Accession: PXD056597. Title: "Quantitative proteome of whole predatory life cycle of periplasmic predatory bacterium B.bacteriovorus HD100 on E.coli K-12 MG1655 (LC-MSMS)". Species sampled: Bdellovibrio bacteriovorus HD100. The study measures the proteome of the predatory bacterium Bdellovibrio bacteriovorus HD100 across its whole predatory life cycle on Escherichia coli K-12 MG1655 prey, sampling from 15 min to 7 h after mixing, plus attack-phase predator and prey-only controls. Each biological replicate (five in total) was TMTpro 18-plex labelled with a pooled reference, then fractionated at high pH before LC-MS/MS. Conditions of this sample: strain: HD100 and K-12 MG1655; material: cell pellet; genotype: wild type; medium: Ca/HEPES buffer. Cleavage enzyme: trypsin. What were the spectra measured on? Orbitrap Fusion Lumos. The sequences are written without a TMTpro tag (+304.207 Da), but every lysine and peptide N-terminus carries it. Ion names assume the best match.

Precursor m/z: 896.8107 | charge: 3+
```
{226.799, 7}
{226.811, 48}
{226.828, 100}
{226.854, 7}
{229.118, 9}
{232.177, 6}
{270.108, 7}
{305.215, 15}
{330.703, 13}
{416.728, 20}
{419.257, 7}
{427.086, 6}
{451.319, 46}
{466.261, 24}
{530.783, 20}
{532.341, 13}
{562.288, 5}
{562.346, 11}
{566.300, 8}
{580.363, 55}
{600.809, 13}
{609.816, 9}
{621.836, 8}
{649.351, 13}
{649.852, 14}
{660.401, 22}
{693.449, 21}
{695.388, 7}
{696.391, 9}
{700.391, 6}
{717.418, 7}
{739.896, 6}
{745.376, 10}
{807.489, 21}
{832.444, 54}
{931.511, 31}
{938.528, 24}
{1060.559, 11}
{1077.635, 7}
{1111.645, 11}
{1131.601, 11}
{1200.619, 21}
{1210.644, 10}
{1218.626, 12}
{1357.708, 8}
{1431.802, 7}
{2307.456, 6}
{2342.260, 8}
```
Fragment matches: {"580.363": "y2", "832.444": "b5", "451.319": "y1", "931.511": "b6", "938.528": "y5", "660.401": "b3", "1200.619": "b9-H2O", "807.489": "y4", "693.449": "y3", "305.215": "tag ion", "532.341": "b2", "1218.626": "b9", "1131.601": "b8", "1060.559": "b7", "562.346": "y2-H2O", "1210.644": "y8", "229.118": "int(VE)", "1357.708": "y9", "717.418": "b4", "419.257": "b1", "700.391": "b4-NH3"}
Interpretation: NIQGDVEASLFSGQMNIEK
Certainty: confident, 99%
Next best: none
Modified residues: only the fixed ones; Chemical formula: C104[13C]14H192N26[15N]4O38S; Monoisotopic mass: 2687.4086 Da; Mass error: +0.6 ppm; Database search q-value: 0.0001; Source protein: DUF4097 domain-containing protein (Bd2093, Q6MLC0); Organism: Bdellovibrio bacteriovorus; Residues the ladder does not order: S12-Q14